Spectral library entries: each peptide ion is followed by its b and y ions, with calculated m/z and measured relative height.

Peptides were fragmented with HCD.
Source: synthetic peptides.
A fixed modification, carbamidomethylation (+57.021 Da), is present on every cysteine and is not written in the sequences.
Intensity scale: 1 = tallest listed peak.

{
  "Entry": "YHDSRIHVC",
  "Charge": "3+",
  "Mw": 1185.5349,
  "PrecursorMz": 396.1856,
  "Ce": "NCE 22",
  "productMz": [179.048, 278.117, 301.130, 386.200, 416.156, 443.714, 455.220, 504.754, 512.243, 772.374],
  "y": [1.000, 0.214, 0.311, 0.568, 0.398, 0.236, 0.975, 0.667, 0.742, 0.118],
  "ion": ["y1", "y2", "b2", "y6 2+", "b3", "y7 2+", "b7 2+", "b8 2+", "y8 2+", "b6"]
}

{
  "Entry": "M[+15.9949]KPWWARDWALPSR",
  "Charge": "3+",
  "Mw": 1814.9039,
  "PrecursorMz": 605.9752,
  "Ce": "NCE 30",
  "productMz": [175.119, 276.138, 359.204, 472.288, 500.770, 536.288, 544.261, 629.328, 722.368, 729.404, 770.894, 834.942, 844.431],
  "y": [0.041, 0.092, 0.021, 0.009, 0.007, 0.027, 0.008, 0.070, 0.058, 0.032, 1.000, 0.022, 0.013],
  "ion": ["y1", "b2", "y3", "y4", "y8 2+", "y9 2+", "b8 2+", "y10 2+", "y11 2+", "y6", "y12 2+", "y13 2+", "y7"]
}

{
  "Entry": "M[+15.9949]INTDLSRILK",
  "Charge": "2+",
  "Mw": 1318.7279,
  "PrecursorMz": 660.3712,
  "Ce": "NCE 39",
  "productMz": [147.113, 260.197, 261.127, 373.281, 375.170, 473.290, 474.234, 529.382, 530.311, 586.854, 591.244, 616.414, 729.498, 844.525, 945.573, 947.461, 1059.616, 1172.700],
  "y": [0.204, 0.087, 0.240, 0.047, 0.100, 0.017, 0.058, 0.058, 0.031, 0.022, 0.025, 0.199, 0.535, 0.306, 0.455, 0.045, 1.000, 0.111],
  "ion": ["y1", "y2", "b2", "y3", "b3", "y8 2+", "b8 2+", "y4", "y9 2+", "y10 2+", "b5", "y5", "y6", "y7", "y8", "b8", "y9", "y10"]
}

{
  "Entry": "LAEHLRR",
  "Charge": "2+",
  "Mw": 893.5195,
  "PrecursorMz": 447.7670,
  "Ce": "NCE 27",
  "productMz": [175.119, 185.128, 291.185, 331.220, 355.706, 391.225, 444.304, 451.230, 581.363, 720.415],
  "y": [1.000, 0.261, 0.801, 0.046, 0.301, 0.407, 0.051, 0.056, 0.070, 0.503],
  "ion": ["y1", "b2", "y4 2+", "y2", "y5 2+", "y6 2+", "y3", "b4", "y4", "b6"]
}

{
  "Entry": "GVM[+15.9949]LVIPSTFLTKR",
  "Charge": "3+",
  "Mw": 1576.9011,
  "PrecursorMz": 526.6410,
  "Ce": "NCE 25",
  "productMz": [157.097, 175.119, 259.176, 303.214, 304.133, 332.711, 383.235, 404.262, 417.217, 426.751, 475.277, 516.285, 517.346, 531.819, 581.353, 629.369, 637.895, 664.414, 702.402, 711.413, 765.462, 852.494, 914.502, 949.547, 1061.570, 1062.631, 1161.699],
  "y": [0.209, 0.013, 0.006, 0.007, 0.395, 0.019, 0.012, 0.033, 0.100, 0.011, 1.000, 0.084, 0.035, 0.605, 0.422, 0.022, 0.457, 0.031, 0.006, 0.438, 0.015, 0.022, 0.002, 0.293, 0.002, 0.053, 0.018],
  "ion": ["b2", "y1", "y4 2+", "y2", "b3", "y5 2+", "y6 2+", "y3", "b4", "y7 2+", "y8 2+", "b5", "y4", "y9 2+", "y10 2+", "b6", "y11 2+", "y5", "b13 2+", "y12 2+", "y6", "y7", "b9", "y8", "b10", "y9", "y10"]
}

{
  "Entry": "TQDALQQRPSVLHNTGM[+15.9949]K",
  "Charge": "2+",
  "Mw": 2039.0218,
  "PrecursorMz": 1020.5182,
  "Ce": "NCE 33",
  "productMz": [294.148, 351.170, 416.178, 452.217, 566.260, 703.319, 794.913, 845.437, 848.452, 873.948, 905.965, 915.472, 941.480, 947.465, 1002.504, 1224.633, 1337.717, 1474.776, 1588.819],
  "y": [0.162, 0.184, 0.224, 0.340, 0.503, 0.215, 0.282, 0.309, 0.493, 1.000, 0.169, 0.206, 0.577, 0.478, 0.285, 0.325, 0.564, 0.508, 0.240],
  "ion": ["y2", "y3", "b4", "y4", "y5", "y6", "b14 2+", "b15 2+", "y15 2+", "b16 2+", "y16 2+", "y8", "b8", "b17 2+", "y9", "b11", "b12", "b13", "b14"]
}

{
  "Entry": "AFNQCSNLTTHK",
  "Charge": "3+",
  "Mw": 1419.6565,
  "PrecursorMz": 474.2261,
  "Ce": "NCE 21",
  "productMz": [147.113, 219.113, 243.637, 284.172, 300.179, 333.156, 357.201, 385.219, 400.717, 461.214, 480.732, 486.267, 544.761, 599.351, 601.783, 621.245, 675.317, 713.394, 800.426, 822.320, 960.457],
  "y": [0.011, 0.165, 0.007, 0.012, 0.009, 0.015, 0.005, 0.018, 0.012, 0.007, 0.061, 0.064, 0.088, 0.028, 1.000, 0.009, 0.121, 0.011, 0.021, 0.014, 0.038],
  "ion": ["y1", "b2", "y4 2+", "y2", "y5 2+", "b3", "y6 2+", "y3", "y7 2+", "b4", "y8 2+", "y4", "y9 2+", "y5", "y10 2+", "b5", "y11 2+", "y6", "y7", "b7", "y8"]
}

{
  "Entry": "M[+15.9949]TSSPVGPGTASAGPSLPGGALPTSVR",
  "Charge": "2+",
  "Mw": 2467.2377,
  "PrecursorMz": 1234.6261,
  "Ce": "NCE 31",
  "productMz": [175.119, 249.090, 274.187, 336.122, 361.219, 423.154, 462.267, 520.207, 559.320, 619.276, 672.404, 676.297, 743.441, 773.350, 800.462, 830.371, 857.484, 896.981, 925.492, 931.419, 954.537, 1002.456, 1023.553, 1067.069, 1089.488, 1154.653, 1160.525, 1217.547, 1251.706, 1308.727, 1379.764, 1466.796, 1514.716, 1537.833, 1638.881, 1695.902, 1792.955, 1849.977, 1949.045],
  "y": [0.081, 0.188, 0.021, 0.023, 0.049, 0.118, 0.025, 0.020, 0.545, 0.083, 0.117, 0.054, 0.029, 0.006, 0.038, 0.016, 0.043, 0.102, 0.157, 0.026, 1.000, 0.036, 0.213, 0.028, 0.018, 0.021, 0.033, 0.023, 0.223, 0.385, 0.132, 0.204, 0.022, 0.127, 0.037, 0.021, 0.105, 0.139, 0.011],
  "ion": ["y1", "b2", "y2", "b3", "y3", "b4", "y4", "b5", "y5", "b6", "y6", "b7", "y7", "b8", "y8", "b9", "y9", "y20 2+", "y21 2+", "b10", "y10", "b11", "y23 2+", "y24 2+", "b12", "y12", "b13", "b14", "y13", "y14", "y15", "y16", "b17", "y17", "y18", "y19", "y20", "y21", "y22"]
}

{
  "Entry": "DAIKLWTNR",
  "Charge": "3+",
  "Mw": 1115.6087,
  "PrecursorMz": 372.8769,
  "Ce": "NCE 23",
  "productMz": [175.119, 187.071, 195.608, 288.648, 289.162, 300.155, 390.210, 409.238, 465.780, 501.298, 541.334, 576.289, 689.373, 817.468],
  "y": [0.058, 0.229, 0.030, 0.028, 0.109, 0.036, 0.348, 0.491, 1.000, 0.168, 0.072, 0.217, 0.467, 0.024],
  "ion": ["y1", "b2", "y3 2+", "y4 2+", "y2", "b3", "y3", "y6 2+", "y7 2+", "y8 2+", "b5", "y4", "y5", "y6"]
}